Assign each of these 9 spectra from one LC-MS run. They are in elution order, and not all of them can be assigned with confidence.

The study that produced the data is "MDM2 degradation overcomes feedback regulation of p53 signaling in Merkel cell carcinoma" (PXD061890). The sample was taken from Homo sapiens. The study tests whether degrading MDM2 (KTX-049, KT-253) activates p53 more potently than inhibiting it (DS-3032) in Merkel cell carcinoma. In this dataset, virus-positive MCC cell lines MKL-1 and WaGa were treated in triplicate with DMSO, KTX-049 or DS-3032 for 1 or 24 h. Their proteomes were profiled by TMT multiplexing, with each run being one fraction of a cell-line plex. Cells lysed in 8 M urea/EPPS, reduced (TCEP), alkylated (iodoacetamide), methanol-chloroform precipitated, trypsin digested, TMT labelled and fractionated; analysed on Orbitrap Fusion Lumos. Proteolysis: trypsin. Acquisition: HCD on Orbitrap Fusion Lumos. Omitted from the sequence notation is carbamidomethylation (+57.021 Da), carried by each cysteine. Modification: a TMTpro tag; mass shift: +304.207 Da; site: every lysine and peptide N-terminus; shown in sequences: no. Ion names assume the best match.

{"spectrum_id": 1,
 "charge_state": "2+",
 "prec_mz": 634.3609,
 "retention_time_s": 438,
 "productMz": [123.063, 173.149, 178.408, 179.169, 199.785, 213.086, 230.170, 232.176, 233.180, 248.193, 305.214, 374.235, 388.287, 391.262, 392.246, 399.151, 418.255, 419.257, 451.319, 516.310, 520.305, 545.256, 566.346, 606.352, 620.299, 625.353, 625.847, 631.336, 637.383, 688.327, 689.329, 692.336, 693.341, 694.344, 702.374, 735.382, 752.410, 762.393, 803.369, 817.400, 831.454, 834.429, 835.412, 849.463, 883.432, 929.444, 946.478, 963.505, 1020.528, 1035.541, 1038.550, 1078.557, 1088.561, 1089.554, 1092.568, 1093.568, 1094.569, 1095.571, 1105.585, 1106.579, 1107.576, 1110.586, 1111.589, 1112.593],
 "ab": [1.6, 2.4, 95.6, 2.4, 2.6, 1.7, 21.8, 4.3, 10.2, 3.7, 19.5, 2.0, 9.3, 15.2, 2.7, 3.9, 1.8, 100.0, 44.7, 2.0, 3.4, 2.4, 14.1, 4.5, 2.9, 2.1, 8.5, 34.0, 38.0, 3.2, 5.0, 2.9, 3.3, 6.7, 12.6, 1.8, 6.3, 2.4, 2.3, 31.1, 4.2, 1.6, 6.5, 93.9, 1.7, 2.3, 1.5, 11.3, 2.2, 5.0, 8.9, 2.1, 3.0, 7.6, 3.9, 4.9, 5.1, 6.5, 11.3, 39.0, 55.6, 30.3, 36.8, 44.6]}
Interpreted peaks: none made
Match: no reliable match

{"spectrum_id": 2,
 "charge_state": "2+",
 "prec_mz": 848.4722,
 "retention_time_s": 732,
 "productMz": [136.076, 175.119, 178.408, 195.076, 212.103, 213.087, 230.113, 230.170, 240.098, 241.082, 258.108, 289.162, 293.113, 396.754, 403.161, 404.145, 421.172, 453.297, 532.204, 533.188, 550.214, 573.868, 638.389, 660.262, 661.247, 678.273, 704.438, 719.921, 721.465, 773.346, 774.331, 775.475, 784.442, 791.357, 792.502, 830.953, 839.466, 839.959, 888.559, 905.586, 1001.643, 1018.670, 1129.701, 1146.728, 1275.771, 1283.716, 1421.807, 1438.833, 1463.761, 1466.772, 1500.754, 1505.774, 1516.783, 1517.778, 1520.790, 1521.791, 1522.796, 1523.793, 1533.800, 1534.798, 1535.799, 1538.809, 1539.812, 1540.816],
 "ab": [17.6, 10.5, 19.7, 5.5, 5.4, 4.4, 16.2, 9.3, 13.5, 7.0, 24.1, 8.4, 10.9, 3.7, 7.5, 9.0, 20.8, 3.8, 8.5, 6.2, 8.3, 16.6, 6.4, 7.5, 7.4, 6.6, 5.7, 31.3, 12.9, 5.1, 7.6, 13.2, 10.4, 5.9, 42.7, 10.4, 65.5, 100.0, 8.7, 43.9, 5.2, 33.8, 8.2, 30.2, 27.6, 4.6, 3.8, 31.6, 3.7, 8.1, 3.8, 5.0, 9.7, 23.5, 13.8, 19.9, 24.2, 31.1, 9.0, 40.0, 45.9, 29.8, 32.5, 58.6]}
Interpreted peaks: none made
Match: not identified

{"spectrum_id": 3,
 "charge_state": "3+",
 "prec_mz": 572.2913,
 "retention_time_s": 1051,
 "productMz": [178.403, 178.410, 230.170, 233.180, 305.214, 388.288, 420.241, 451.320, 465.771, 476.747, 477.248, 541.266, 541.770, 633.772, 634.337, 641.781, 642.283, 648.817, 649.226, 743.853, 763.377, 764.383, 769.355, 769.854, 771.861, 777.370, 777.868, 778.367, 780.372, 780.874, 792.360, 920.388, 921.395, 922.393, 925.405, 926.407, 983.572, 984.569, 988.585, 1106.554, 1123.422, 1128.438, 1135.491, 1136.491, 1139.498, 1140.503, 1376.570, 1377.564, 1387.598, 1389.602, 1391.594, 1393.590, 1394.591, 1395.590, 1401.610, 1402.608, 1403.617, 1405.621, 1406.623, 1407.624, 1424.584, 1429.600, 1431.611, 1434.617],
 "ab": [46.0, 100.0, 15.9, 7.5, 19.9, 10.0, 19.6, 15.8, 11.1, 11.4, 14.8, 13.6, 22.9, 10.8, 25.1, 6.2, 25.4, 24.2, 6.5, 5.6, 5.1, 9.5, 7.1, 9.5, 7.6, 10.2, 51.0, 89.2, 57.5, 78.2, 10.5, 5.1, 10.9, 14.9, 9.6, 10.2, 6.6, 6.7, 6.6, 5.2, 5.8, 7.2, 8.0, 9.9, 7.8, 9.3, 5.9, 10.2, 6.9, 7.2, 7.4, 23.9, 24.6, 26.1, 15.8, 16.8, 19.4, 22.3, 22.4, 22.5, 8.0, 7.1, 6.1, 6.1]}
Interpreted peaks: none made
Match: unknown

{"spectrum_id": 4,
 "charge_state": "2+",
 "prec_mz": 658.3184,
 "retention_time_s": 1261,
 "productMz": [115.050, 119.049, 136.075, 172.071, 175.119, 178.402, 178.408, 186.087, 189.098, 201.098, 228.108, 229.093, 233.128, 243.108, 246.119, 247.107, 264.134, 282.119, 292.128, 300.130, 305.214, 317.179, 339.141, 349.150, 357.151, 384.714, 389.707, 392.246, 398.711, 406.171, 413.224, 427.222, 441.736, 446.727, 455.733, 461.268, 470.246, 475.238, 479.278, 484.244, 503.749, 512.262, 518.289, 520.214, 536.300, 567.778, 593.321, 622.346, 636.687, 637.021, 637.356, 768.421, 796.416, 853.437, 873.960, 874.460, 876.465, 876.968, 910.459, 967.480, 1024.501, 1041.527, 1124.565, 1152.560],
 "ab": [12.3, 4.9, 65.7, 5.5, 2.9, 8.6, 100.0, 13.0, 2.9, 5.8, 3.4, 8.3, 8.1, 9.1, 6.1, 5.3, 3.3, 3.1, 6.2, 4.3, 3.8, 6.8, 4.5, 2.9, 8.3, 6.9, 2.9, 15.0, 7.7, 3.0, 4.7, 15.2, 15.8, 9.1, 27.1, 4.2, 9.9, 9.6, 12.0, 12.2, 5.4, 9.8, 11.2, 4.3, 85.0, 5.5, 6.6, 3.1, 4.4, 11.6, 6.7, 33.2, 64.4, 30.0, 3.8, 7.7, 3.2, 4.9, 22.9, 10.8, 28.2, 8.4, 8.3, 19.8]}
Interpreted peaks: none made
Match: no peptide assigned

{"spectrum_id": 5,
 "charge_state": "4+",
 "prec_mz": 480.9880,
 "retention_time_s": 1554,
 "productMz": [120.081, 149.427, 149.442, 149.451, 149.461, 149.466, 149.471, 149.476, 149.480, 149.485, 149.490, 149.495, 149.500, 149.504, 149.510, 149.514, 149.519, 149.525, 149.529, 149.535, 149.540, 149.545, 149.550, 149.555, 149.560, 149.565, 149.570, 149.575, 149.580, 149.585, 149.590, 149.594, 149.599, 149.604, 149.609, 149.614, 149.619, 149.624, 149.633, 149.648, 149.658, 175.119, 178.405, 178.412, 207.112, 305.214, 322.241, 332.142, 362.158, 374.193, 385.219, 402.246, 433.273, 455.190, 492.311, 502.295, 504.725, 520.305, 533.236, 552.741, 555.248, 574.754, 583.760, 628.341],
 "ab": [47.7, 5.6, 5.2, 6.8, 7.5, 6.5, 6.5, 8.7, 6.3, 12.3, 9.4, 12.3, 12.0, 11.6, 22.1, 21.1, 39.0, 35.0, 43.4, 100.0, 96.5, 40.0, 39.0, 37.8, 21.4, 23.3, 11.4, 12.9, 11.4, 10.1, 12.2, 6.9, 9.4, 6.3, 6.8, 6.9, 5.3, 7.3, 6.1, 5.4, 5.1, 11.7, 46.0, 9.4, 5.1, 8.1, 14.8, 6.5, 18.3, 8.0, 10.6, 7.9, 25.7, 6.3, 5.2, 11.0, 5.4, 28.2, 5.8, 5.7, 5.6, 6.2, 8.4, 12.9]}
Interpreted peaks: none made
Match: no reliable match

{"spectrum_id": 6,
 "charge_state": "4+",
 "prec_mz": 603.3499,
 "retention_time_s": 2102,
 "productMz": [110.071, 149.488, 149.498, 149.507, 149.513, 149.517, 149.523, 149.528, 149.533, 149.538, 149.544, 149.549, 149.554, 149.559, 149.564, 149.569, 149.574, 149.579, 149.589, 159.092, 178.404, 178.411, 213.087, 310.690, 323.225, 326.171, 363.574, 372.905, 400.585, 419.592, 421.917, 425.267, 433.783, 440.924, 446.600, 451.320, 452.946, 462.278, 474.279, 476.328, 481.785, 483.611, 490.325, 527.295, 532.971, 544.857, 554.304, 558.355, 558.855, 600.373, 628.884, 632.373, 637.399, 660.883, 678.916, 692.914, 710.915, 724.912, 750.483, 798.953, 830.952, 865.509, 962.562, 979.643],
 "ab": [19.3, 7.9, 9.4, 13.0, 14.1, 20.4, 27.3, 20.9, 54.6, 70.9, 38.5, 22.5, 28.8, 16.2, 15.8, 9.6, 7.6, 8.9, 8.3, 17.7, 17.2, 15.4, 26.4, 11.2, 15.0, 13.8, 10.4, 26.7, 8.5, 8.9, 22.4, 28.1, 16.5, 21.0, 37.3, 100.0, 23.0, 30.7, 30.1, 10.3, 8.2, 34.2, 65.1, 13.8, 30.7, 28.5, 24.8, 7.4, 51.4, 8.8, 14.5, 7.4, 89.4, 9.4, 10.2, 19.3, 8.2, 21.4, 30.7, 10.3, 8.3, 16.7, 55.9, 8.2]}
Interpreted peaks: none made
Match: unidentified

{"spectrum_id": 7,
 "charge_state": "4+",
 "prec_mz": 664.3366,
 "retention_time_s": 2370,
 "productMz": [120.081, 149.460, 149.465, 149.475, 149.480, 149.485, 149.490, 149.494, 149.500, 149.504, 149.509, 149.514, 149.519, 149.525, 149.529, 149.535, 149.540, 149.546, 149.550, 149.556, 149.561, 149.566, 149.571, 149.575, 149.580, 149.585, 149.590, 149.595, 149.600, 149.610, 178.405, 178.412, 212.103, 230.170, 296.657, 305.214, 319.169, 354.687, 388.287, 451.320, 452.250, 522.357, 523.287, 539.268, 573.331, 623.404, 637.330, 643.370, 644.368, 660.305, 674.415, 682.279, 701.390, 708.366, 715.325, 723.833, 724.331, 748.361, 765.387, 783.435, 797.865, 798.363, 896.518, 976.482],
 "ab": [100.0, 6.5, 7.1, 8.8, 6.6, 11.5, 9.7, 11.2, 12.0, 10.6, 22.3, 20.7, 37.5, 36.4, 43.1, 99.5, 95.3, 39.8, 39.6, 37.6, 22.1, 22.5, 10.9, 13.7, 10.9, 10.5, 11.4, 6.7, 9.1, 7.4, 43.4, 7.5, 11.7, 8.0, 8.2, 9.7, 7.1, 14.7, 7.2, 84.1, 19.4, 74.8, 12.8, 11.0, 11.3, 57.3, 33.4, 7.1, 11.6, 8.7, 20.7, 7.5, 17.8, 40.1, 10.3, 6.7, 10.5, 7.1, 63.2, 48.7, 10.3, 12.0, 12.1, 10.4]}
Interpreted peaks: none made
Match: unidentified

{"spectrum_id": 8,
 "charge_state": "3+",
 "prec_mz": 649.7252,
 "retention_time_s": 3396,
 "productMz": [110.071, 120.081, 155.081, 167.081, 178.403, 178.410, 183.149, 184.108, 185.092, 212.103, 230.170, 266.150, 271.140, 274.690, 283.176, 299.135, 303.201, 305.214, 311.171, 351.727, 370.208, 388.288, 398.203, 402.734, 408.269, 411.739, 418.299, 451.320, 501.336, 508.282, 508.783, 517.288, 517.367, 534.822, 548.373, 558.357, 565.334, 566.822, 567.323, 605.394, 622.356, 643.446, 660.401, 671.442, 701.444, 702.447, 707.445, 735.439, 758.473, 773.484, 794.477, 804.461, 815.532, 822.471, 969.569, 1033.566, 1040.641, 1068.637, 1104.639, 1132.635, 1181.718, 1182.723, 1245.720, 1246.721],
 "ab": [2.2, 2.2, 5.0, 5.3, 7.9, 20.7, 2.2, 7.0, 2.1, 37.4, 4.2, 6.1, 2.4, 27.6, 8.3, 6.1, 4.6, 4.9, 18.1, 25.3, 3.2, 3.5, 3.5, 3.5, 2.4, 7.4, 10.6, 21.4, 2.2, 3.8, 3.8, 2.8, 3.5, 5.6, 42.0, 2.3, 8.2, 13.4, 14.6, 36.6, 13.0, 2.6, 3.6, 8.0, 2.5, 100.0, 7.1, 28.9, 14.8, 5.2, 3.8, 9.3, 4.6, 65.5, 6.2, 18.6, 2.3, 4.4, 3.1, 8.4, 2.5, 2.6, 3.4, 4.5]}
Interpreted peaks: none made
Match: not identified

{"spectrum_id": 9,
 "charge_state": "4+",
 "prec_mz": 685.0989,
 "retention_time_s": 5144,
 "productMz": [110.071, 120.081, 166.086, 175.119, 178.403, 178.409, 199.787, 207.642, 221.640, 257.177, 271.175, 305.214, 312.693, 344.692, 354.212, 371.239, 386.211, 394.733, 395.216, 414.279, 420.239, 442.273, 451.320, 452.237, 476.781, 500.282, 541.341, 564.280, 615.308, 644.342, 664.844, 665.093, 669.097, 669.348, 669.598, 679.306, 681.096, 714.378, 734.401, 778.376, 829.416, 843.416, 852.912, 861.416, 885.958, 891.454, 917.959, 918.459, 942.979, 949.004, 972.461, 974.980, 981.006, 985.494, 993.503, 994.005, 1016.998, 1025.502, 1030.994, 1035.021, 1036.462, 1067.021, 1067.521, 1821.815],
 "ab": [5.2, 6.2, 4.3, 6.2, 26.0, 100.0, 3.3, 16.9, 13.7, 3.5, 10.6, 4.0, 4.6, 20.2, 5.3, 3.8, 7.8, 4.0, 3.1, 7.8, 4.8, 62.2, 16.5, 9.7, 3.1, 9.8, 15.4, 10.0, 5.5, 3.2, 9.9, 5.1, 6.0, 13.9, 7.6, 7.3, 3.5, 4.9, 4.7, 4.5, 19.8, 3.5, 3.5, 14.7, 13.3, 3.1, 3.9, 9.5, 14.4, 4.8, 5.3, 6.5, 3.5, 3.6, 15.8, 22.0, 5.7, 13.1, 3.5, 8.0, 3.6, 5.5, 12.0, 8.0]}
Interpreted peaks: none made
Match: no peptide assigned